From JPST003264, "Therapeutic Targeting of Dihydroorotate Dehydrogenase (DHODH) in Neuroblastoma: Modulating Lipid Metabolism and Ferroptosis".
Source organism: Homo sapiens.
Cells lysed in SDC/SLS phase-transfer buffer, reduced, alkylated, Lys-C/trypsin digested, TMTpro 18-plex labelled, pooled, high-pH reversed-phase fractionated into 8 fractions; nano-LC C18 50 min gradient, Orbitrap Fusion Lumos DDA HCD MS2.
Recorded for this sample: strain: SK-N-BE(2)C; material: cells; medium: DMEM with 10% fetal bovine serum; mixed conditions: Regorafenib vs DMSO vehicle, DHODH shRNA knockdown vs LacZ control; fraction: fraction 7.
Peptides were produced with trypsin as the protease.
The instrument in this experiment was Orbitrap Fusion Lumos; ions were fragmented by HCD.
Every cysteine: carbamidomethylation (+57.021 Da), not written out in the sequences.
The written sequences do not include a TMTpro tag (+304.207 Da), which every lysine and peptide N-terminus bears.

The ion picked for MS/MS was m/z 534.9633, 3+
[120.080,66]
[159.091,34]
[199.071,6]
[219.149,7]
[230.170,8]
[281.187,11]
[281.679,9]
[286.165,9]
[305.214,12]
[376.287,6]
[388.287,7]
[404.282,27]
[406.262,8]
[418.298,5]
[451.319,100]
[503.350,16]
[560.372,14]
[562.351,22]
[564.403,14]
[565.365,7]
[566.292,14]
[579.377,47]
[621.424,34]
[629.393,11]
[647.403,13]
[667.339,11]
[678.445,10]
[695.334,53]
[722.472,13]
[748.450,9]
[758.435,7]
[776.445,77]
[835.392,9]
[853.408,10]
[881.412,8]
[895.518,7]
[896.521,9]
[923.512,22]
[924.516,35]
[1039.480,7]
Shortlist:
1. TCEWTGLK: very high
Modified residues: only the fixed ones
Molecular formula: C59[13C]14H117N13[15N]4O20S
Calculated mass: 1601.8733 Da
Precursor error: -3.2 ppm
Cleavages seen: 7 of 7
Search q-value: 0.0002
Protein: WD repeat-containing protein 82 (WDR82, Q6UXN9)
Protein positions: 194-201
Organism: Homo sapiens
Precursor neutral mass: 1601.868 Da
Labelled peaks: y1 451.319, y2 564.403, y3 621.424, y4 722.472, b1 406.262, b2 566.292, b3 695.334, b4 881.412, b6 1039.480, a3 667.339, imm. W 159.091, cleaved tag 305.214